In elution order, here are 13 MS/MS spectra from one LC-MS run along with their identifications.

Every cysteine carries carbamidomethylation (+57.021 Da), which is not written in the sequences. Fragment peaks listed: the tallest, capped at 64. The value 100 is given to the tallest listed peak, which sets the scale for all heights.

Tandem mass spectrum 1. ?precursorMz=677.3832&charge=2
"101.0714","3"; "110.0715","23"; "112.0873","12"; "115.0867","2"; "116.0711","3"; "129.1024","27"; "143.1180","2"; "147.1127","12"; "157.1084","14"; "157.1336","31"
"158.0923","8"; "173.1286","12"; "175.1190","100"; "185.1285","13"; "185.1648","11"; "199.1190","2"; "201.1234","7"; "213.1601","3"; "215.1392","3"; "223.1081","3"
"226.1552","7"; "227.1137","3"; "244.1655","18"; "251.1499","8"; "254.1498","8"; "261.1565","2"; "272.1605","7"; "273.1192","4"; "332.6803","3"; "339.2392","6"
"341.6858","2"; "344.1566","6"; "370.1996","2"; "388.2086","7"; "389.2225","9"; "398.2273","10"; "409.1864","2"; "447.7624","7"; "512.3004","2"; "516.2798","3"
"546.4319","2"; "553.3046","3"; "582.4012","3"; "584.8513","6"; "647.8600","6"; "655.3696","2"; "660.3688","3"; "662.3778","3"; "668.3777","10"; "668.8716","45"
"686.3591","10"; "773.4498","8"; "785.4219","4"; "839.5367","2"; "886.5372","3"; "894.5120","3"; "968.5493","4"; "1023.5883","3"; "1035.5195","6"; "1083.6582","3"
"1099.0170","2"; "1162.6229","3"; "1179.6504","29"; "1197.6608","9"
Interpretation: RSSHITIVVADR (prob. 0.99)
Precursor mass error: -0.4 ppm
Intensity explained: 59%
Protein: Large ribosomal subunit protein uL22 (rplV, B6EPT0)
Stretches of unproven order: V9-D11
Peaks accounted for:
Imm-H	110.07
Imm-R-NH3	112.09
y(1)-H2O	157.11
y(1)-NH3	158.09
y(1)	175.12
internal IV-CO	185.16
internal IV	213.16
internal IT	215.14
b(2)-NH3	227.11
internal HI	251.15
y(2)-NH3	273.12
b(6)-H2O(2+)	332.68
b(6)(2+)	341.69
y(3)-NH3	344.16
b(7)-H2O(2+)	389.22
b(7)(2+)	398.23
b(8)(2+)	447.76
y(9)(2+)	512.30
y(6)-NH3	655.37
precursor-H2O(2+)	668.38
precursor-NH3(2+)	668.87
y(7)	773.45
y(8)	886.54
b(8)	894.51
y(9)	1023.59
b(11)-NH3	1162.62
b(11)	1179.65
y(11)	1197.66

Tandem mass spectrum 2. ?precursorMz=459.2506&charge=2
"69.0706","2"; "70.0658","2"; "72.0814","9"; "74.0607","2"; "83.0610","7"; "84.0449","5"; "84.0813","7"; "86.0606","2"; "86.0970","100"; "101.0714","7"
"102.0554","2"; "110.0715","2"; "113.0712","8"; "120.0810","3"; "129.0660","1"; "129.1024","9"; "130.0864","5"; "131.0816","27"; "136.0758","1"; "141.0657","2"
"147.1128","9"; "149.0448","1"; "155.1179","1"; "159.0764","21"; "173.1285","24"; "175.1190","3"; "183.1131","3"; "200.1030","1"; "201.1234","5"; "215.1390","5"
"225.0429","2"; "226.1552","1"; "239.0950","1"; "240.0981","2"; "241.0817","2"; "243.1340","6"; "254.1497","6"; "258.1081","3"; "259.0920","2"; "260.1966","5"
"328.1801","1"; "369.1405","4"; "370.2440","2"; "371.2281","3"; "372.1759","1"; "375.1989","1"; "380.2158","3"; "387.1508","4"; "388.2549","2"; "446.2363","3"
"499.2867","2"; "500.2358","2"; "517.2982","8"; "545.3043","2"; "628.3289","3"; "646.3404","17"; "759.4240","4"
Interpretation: ASIEEQLK (prob. 0.99)
Precursor mass error: +0.1 ppm
Intensity explained: 84%
Protein: PTS system, lactose/cellobiose specific IIB subunit (VSAL_II0823, B6ES91)
Stretches of unproven order: A1-S2
Peaks accounted for:
Imm-E-H2O	84.04
Imm-K-NH3	84.08
Imm-L/I	86.10
Imm-Q	101.07
Imm-E	102.06
y(1)-H2O	129.10
y(1)-NH3	130.09
a(2)	131.08
b(2)-H2O	141.07
y(1)	147.11
b(2)	159.08
internal SI-CO	173.13
internal SI-H2O	183.11
internal SI	201.12
internal IE-CO	215.14
internal EQ-H2O	240.10
internal EE-H2O	241.08
internal IE	243.13
b(3)-H2O	254.15
internal EQ	258.11
internal EE	259.09
y(2)	260.20
internal EEQ-H2O	369.14
y(3)-H2O	370.24
y(3)-NH3	371.23
internal IEE	372.18
y(6)(2+)	380.22
internal EEQ	387.15
y(3)	388.25
y(4)-H2O	499.29
internal IEEQ	500.24
y(4)	517.30
y(5)-H2O	628.33
y(5)	646.34
y(6)	759.42

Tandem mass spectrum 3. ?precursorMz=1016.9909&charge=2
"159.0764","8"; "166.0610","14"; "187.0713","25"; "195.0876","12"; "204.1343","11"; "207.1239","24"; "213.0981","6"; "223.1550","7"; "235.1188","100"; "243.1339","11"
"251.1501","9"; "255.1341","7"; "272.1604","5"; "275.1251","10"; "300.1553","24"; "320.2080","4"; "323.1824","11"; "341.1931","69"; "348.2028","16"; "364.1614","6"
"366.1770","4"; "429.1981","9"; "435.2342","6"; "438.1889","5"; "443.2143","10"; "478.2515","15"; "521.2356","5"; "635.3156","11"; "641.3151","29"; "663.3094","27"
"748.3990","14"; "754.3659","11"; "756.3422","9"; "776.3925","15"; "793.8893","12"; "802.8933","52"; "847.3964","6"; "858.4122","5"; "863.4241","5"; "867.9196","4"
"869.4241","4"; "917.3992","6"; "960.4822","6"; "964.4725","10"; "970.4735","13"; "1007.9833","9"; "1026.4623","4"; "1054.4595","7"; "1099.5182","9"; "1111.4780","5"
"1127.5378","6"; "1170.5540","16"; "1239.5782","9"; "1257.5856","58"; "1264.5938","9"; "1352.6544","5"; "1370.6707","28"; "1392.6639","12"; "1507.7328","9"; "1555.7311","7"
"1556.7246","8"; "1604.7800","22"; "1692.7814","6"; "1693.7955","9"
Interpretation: DALEPHISAETLDYHHGK (prob. 0.99)
Precursor mass error: +1.1 ppm
Intensity explained: 88%
Protein: Superoxide dismutase (sodB, B6ENP9)
Stretches of unproven order: D1-A2, G17-K18
Peaks accounted for:
a(2)	159.08
b(2)	187.07
internal HG	195.09
y(2)	204.13
internal PH-CO	207.12
internal HI-CO	223.16
internal PH	235.12
internal LE	243.13
internal HI	251.15
a(3)	272.16
internal HH	275.13
b(3)	300.16
y(3)-H2O	323.18
y(3)	341.19
internal PHI	348.20
internal EPH	364.16
b(4)	429.20
internal PHIS	435.23
internal YHH	438.19
y(4)	478.25
a(6)	635.32
y(5)	641.32
b(6)	663.31
a(7)	748.40
y(13)(2+)	754.37
y(6)	756.34
b(7)	776.39
y(14)-H2O(2+)	793.89
y(14)(2+)	802.89
y(15)-H2O(2+)	858.41
b(8)	863.42
y(7)	869.42
y(8)	970.47
precursor-H2O(2+)	1007.98
y(9)	1099.52
y(10)	1170.55
y(11)-H2O	1239.58
y(11)	1257.59
y(12)-H2O	1352.65
y(12)	1370.67
b(13)	1392.66
y(13)	1507.73
b(14)	1555.73
b(14) iso1	1556.72
y(14)	1604.78
b(15)	1692.78
b(15) iso1	1693.80

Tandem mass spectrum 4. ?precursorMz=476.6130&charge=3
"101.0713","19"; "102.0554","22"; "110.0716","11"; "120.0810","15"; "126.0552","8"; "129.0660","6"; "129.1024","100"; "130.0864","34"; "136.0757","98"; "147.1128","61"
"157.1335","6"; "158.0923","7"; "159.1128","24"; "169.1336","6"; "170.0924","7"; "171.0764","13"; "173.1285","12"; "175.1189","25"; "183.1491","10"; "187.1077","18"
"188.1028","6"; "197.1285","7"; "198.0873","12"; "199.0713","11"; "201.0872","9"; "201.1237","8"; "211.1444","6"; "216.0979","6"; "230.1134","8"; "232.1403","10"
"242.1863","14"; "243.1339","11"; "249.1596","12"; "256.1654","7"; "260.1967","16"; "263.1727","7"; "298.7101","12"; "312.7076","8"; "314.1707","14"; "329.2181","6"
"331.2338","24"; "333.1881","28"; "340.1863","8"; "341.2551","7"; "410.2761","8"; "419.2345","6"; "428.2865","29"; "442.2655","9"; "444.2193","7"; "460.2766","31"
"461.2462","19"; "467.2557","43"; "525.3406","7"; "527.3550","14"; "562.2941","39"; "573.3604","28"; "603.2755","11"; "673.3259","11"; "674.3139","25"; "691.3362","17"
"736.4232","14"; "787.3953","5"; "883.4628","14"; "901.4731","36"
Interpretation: VSLKVPLETQTGR (prob. 0.99)
Precursor mass error: +2.0 ppm
Intensity explained: 36%
Protein: Chaperone protein DnaJ (dnaJ, B6EKA0)
Stretches of unproven order: V1-S2, L3-K4
Peaks accounted for:
Imm-Q	101.07
Imm-E	102.06
y(1)-NH3	158.09
a(2)	159.11
y(1)	175.12
b(2)	187.11
y(2)	232.14
b(6)(2+)	312.71
internal SLK	329.22
y(3)	333.19
internal PLE	340.19
internal LKV	341.26
b(4)-H2O	410.28
b(4)	428.29
y(4)-NH3	444.22
y(4)	461.25
b(5)	527.36
y(5)	562.29
y(6)-H2O	673.33
y(6)-NH3	674.31
y(6)	691.34
y(7)-NH3	787.40
y(8)-H2O	883.46
y(8)	901.47
Likely interfering peptide: QSYLEAIK (2+, m/z 476.26): y(1) 147.11, b(2) 216.10, y(2) 260.20, y(3) 331.23, y(4) 460.28, y(5) 573.36, y(6) 736.42

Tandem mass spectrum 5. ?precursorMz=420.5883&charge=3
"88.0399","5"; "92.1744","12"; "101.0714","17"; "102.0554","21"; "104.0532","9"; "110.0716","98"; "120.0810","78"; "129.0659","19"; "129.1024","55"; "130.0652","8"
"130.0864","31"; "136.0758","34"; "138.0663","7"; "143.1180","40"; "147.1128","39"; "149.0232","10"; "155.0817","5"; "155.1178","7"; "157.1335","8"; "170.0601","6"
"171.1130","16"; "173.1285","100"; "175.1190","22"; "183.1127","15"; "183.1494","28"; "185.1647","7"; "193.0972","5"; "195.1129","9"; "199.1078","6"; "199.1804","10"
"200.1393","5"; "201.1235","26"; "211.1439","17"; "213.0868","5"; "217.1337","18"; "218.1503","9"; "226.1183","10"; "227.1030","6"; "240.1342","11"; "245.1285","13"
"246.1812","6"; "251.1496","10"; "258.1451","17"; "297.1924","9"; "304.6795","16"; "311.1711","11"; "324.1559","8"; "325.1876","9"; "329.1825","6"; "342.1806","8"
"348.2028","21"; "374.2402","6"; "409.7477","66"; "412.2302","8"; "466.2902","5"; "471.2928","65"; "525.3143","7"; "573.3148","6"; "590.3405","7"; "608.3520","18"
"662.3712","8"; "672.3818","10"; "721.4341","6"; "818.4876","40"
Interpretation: AGISIPLHPGAVK (prob. 0.99)
Precursor mass error: +2.6 ppm
Intensity explained: 47%
Protein: Exported protein (VSAL_I0356, B6EL36)
Stretches of unproven order: A1-G2, I3-S4, G10-A11
Peaks accounted for:
a(2)	101.07
Imm-H	110.07
b(2)	129.07
y(1)-H2O	129.10
y(1)-NH3	130.09
y(1)	147.11
internal PGA	226.12
internal GIS-H2O	240.13
y(2)	246.18
internal GIS	258.15
y(6)(2+)	304.68
b(4)-H2O	311.17
internal PGAV	325.19
b(4)	329.18
internal PLH	348.20
y(4)	374.24
y(8)(2+)	409.75
y(9)(2+)	466.29
y(5)	471.29
internal PLHPGA	573.31
y(6)	608.35
y(7)	721.43
y(8)	818.49

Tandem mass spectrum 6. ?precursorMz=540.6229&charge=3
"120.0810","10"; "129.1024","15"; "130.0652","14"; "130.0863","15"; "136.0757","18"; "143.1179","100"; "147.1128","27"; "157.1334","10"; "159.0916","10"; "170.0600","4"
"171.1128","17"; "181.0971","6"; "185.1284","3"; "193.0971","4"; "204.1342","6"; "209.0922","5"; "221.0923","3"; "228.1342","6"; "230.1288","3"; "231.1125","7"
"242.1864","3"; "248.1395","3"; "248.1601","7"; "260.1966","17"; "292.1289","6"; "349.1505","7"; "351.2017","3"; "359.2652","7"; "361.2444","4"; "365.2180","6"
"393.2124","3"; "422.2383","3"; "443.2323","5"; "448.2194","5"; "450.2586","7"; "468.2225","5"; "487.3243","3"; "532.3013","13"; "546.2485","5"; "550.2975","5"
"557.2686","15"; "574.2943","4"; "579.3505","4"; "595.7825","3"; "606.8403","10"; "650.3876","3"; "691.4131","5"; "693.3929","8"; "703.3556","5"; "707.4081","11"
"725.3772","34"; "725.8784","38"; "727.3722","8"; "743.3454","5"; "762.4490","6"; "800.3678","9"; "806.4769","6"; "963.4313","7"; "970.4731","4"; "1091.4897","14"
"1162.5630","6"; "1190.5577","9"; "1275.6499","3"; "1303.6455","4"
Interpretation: GLGIRDDWGYQVIK (prob. 0.99)
Precursor mass error: +0.1 ppm
Intensity explained: 58%
Protein: General L-amino acid-binding periplasmic protein (aapJ, B6EHS9)
Stretches of unproven order: G1-L2, I4-D7
Peaks accounted for:
y(1)-H2O	129.10
y(1)-NH3	130.09
Imm-Y	136.08
a(2)	143.12
y(1)	147.11
Imm-W	159.09
b(2)	171.11
internal GY-CO	193.10
internal GY	221.09
b(3)	228.13
y(2)-H2O	242.19
y(2)	260.20
internal YQ	292.13
internal GYQ	349.15
y(3)	359.27
internal GYQV	448.22
y(4)	487.32
y(5)	650.39
y(6)	707.41
y(12)(2+)	725.38
y(12)(2+) iso1	725.88
b(7)	727.37
b(9)	970.47

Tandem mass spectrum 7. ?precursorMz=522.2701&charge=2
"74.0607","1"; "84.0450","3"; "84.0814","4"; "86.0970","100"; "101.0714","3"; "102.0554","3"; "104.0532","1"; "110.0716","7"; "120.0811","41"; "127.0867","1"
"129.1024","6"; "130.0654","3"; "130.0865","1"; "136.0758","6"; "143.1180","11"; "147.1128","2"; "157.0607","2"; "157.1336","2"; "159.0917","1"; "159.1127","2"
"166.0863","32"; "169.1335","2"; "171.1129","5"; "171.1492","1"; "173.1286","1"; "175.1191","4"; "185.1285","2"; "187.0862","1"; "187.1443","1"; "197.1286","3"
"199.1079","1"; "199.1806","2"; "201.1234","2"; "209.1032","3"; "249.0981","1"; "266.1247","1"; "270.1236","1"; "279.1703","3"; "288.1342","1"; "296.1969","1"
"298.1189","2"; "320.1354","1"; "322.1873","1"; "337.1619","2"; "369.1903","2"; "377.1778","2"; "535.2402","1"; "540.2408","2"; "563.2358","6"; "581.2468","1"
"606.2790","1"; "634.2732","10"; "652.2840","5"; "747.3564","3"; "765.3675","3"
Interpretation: EWQHALIF (prob. 0.98)
Precursor mass error: +1.9 ppm
Intensity explained: 75%
Protein: Thiamine-binding periplasmic protein (tbpA, B6EPV6)
Stretches of unproven order: E1-H4
Peaks accounted for:
Imm-E-H2O	84.05
Imm-L/I	86.10
Imm-Q	101.07
a(1)	102.06
Imm-H	110.07
Imm-F	120.08
internal AL-CO	157.13
Imm-W	159.09
y(1)	166.09
internal AL	185.13
internal HA	209.10
internal QH	266.12
y(2)	279.17
a(2)	288.13
b(2)-H2O	298.12
internal HAL	322.19
internal QHA	337.16
b(4)-H2O	563.24
b(4)	581.25
b(5)-H2O	634.27
b(5)	652.28
b(6)-H2O	747.36
b(6)	765.37

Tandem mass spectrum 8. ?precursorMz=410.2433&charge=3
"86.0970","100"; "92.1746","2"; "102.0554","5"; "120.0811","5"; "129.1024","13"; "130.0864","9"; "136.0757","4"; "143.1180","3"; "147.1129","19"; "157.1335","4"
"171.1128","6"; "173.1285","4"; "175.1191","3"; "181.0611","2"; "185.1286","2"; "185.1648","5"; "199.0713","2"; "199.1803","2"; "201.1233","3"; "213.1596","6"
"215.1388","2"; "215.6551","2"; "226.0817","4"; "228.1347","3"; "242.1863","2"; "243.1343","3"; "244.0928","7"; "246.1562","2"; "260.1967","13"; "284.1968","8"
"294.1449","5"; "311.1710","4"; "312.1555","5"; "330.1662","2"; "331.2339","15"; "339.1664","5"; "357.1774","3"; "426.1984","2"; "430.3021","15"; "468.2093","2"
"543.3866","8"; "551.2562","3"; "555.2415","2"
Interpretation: ENLESLLVALK (prob. 0.99)
Precursor mass error: +0.5 ppm
Intensity explained: 89%
Protein: Large ribosomal subunit protein uL1 (rplA, B6ENR6)
Stretches of unproven order: E1-N2, E4-L6
Peaks accounted for:
Imm-L/I	86.10
a(1)	102.06
y(1)-H2O	129.10
y(1)-NH3	130.09
internal VA-CO	143.12
y(1)	147.11
internal AL-CO	157.13
internal VA	171.11
internal SL-CO	173.13
internal AL	185.13
internal LV-CO	185.16
internal SL	201.12
internal LV	213.16
internal LE-CO	215.14
y(4)(2+)	215.66
b(2)-H2O	226.08
internal NL	228.13
y(2)-H2O	242.19
internal LE	243.13
b(2)	244.09
y(2)	260.20
internal LVA	284.20
internal LES-H2O	312.16
internal LES	330.17
y(3)	331.23
b(3)-H2O	339.17
b(3)	357.18
y(4)	430.30
b(4)-H2O	468.21
y(5)	543.39
b(5)-H2O	555.24

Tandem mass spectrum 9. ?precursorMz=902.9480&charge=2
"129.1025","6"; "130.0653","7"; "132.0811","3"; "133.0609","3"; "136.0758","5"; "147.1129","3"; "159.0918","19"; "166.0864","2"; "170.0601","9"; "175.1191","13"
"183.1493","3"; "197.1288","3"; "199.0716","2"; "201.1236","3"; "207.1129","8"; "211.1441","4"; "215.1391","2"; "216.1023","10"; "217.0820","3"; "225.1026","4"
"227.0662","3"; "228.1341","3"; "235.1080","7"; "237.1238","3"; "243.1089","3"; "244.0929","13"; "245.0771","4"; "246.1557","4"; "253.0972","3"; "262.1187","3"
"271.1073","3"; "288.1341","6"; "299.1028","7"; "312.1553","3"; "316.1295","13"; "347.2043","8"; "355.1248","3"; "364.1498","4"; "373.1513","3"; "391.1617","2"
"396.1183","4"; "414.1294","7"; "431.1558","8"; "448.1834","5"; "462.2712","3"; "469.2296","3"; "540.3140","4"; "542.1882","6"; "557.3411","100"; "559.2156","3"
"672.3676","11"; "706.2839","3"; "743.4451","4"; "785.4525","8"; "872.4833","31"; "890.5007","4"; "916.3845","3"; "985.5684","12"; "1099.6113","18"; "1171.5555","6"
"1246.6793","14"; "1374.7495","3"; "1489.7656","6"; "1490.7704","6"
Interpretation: WEDQFNLSLDPITAR (prob. 0.99)
Precursor mass error: +1.3 ppm
Intensity explained: 71%
Protein: Phosphomethylpyrimidine synthase (thiC, B6EGV1)
Stretches of unproven order: W1-E2, P11-I12
Peaks accounted for:
Imm-W	159.09
y(1)	175.12
internal PI-CO	183.15
internal IT-H2O	197.13
internal LS	201.12
internal PI	211.14
internal IT	215.14
internal ED-CO	217.08
internal ED-H2O	227.07
internal NL	228.13
internal DQ	244.09
internal ED	245.08
y(2)	246.16
internal FN	262.12
a(2)	288.13
b(2)	316.13
y(3)	347.20
internal DQF	391.16
b(3)	431.16
y(5)-NH3	540.31
b(4)-NH3	542.19
y(5)	557.34
b(4)	559.22
y(6)	672.37
b(5)	706.28
y(7)	785.45
y(8)	872.48
b(7)-NH3	916.38
y(9)	985.57
y(10)	1099.61
y(11)	1246.68
y(12)	1374.75
y(13)	1489.77
y(13) iso1	1490.77

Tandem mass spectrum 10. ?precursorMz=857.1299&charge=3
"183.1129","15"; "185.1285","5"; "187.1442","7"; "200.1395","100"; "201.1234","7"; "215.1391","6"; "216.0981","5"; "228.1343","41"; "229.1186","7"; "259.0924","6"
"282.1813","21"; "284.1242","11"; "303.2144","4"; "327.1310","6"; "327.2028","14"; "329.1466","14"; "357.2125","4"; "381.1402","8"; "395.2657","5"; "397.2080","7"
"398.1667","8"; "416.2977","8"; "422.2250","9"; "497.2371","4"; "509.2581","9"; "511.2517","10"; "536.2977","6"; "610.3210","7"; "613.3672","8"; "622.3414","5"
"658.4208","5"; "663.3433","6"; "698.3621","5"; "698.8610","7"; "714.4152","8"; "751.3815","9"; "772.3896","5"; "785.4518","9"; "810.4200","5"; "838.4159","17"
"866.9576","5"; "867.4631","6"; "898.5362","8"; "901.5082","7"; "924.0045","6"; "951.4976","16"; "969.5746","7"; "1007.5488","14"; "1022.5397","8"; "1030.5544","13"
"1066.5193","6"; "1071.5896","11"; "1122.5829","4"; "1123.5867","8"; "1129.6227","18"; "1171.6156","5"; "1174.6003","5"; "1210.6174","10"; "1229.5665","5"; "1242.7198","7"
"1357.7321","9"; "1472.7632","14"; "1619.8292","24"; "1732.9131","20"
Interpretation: NIVNDPAIIFDDIVENEEILKR (prob. 0.90)
Precursor mass error: +9.5 ppm
Intensity explained: 60%
Protein: ribonucleoside-diphosphate reductase (nrdB, B6EN44)
Stretches of unproven order: N1-I2, N4-D5, P6-I8, D12-I13, N16-E17, E18-I19, K21-R22
Peaks accounted for:
internal AI	185.13
a(2)	200.14
internal DI-CO	201.12
b(2)	228.13
internal DI	229.12
internal EE	259.09
internal PAI	282.18
internal DPA	284.12
y(2)	303.21
internal NDP	327.13
b(3)	327.20
internal VND	329.15
internal PAII	395.27
internal DPAI	397.21
internal NDPA	398.17
y(3)	416.30
y(5)	658.42
y(13)(2+)	810.42
y(14)(2+)	866.96
y(14)(2+) iso1	867.46
y(7)	901.51
y(17)(2+)	1007.55
y(8)	1030.55
y(9)	1129.62
y(20)(2+)	1171.62
y(11)	1357.73
y(12)	1472.76
y(13)	1619.83
y(14)	1732.91

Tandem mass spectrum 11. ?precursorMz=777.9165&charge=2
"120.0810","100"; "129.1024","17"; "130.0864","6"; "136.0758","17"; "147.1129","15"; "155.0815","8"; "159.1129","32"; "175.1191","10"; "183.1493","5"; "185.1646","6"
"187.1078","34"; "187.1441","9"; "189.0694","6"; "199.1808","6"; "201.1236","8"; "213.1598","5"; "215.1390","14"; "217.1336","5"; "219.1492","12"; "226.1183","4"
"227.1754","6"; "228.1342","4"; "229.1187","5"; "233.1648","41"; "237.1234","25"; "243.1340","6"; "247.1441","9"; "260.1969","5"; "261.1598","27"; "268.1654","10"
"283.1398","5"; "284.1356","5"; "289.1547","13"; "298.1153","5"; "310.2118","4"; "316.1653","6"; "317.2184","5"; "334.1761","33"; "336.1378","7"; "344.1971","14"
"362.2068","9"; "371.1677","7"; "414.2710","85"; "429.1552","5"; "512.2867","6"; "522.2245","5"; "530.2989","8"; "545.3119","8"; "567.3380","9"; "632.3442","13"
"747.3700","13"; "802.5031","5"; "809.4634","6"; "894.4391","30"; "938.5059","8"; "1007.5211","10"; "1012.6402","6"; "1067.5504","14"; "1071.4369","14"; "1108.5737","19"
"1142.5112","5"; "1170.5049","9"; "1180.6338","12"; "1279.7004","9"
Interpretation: SVFLTLFDSMPGLK (prob. 0.99)
Precursor mass error: +1.3 ppm
Intensity explained: 68%
Protein: Heme binding protein (VSAL_II1013, B6ESS0)
Stretches of unproven order: S1-V2
Peaks accounted for:
Imm-F	120.08
y(1)-H2O	129.10
y(1)-NH3	130.09
y(1)	147.11
internal PG	155.08
a(2)	159.11
b(2)	187.11
internal LT-CO	187.14
internal LT	215.14
internal VF-CO	219.15
internal FL-CO	233.16
internal VF	247.14
y(2)	260.20
internal FL	261.16
internal PGL	268.17
b(3)-H2O	316.17
y(3)	317.22
b(3)	334.18
internal FLT-H2O	344.20
internal FLT	362.21
y(4)	414.27
b(5)-H2O	530.30
y(5)	545.31
y(6)	632.34
y(7)	747.37
y(8)	894.44
y(9)	1007.52
y(10)	1108.57
Likely interfering peptide: TYDTDRDGFVISGGGGMVVIEELEHALAR (4+, m/z 777.64): y(1) 175.12, y(5) 567.34, y(7) 809.46, y(8) 938.51, y(9) 1067.55, b(9) 1071.44, b(10) 1170.50, y(10) 1180.63, y(11) 1279.70

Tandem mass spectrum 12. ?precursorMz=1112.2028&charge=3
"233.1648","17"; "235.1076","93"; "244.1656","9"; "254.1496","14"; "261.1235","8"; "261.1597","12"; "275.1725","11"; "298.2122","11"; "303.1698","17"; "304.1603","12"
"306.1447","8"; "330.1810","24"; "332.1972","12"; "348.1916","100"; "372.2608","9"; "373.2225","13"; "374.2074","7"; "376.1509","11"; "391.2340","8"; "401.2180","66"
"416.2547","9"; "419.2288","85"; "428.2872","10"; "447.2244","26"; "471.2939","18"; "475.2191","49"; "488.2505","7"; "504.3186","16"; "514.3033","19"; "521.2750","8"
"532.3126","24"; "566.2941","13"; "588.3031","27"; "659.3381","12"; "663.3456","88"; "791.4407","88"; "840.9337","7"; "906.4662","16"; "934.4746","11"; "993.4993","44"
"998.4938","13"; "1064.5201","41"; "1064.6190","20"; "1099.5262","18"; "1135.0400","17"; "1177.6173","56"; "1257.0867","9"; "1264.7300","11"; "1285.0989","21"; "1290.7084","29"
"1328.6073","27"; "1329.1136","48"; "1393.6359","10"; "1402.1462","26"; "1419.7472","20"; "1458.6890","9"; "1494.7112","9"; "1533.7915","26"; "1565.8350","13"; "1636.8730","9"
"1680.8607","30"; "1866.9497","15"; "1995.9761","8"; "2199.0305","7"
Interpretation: SFIALFSGNEASDEWFNEILASDKPYVER (prob. 0.99)
Precursor mass error: +1.1 ppm
Intensity explained: 75%
Protein: RNA polymerase sigma factor RpoD (rpoD, B6EM18)
Stretches of unproven order: S1-F2, G8-E10, S12-D13, L20-A21, Y26-V27, E28-R29
Peaks accounted for:
internal FI-CO	233.16
b(2)	235.11
internal PY	261.12
internal FI	261.16
internal IAL	298.21
y(2)	304.16
b(3)-H2O	330.18
internal FIA	332.20
b(3)	348.19
a(4)	391.23
b(4)-H2O	401.22
b(4)	419.23
y(8)-H2O(2+)	488.25
a(5)	504.32
b(5)-H2O	514.30
b(5)	532.31
y(4)	566.29
y(5)	663.35
y(6)	791.44
y(14)(2+)	840.93
y(7)	906.47
y(8)	993.50
y(16)(2+)	998.49
y(18)(2+)	1099.53
y(19)(2+)	1135.04
y(10)	1177.62
y(22)(2+)	1285.10
y(11)	1290.71
y(23)(2+)	1328.61
y(23)(2+) iso1	1329.11
y(24)-NH3(2+)	1393.64
y(24)(2+)	1402.15
y(12)	1419.75
y(25)(2+)	1458.69
y(13)	1533.79
y(14)	1680.86
y(15)	1866.95
y(16)	1995.98

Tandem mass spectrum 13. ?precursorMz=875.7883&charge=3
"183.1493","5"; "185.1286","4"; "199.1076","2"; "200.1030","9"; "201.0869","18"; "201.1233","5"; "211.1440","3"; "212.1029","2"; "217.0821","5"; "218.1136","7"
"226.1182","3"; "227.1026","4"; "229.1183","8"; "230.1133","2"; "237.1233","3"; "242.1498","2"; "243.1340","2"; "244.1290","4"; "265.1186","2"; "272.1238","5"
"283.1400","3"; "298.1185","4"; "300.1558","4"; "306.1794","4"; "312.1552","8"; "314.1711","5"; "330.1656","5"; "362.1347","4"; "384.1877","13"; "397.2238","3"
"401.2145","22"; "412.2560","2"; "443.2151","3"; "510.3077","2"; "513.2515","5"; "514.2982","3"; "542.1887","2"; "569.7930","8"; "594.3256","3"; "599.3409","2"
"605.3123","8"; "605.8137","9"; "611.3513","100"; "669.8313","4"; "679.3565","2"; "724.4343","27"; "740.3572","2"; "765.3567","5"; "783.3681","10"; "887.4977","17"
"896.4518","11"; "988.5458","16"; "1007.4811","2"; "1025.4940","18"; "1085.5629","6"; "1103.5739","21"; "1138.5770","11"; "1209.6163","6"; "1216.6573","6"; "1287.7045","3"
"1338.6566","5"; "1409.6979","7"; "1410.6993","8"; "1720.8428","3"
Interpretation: [-17.0265]-QWEDKIIELAEALDTYIPLPER (prob. 0.99)
Precursor mass error: +2.2 ppm
Intensity explained: 91%
Protein: Elongation factor Tu (tuf, B6ENS0)
Stretches of unproven order: Q1-W2, E3-D4, K5-I6, P20-R22
Peaks accounted for:
internal IP-CO	183.15
internal LA	185.13
internal PE-CO	199.11
internal AE	201.09
internal LD-CO	201.12
internal IP	211.14
internal DT	217.08
internal PE	227.10
internal LD	229.12
internal TY-CO	237.12
internal IE	243.13
internal DK	244.13
internal TY	265.12
internal AEA	272.12
b(2)	298.12
internal ALD	300.16
y(5)(2+)	306.18
internal LDT-H2O	312.16
internal ELA	314.17
internal LDT	330.17
y(3)-NH3	384.19
y(3)	401.21
internal ELAE	443.22
b(8)(2+)	513.25
y(4)	514.30
b(4)	542.19
b(9)(2+)	569.79
y(5)-NH3	594.33
b(10)(2+)	605.31
b(10)(2+) iso1	605.81
y(5)	611.35
b(11)(2+)	669.83
y(6)	724.43
b(6)-H2O	765.36
b(6)	783.37
y(7)	887.50
b(7)	896.45
y(8)	988.55
b(8)-H2O	1007.48
b(8)	1025.49
y(9)-H2O	1085.56
y(9)	1103.57
b(9)	1138.58
b(10)	1209.62
y(10)	1216.66
y(11)	1287.70
b(11)	1338.66
b(12)	1409.70
b(12) iso1	1410.70
b(15)-H2O	1720.84

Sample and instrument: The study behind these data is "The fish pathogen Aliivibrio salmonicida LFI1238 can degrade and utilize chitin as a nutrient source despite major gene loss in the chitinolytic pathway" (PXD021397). The analysed material came from Aliivibrio salmonicida LFI1238. Sample conditions: strain: LFI1238; medium: minimal medium with 1% beta-chitin as sole carbon source; time: mid-exponential phase. The protease here was trypsin. Tandem mass spectra were obtained on Q Exactive by means of HCD fragmentation.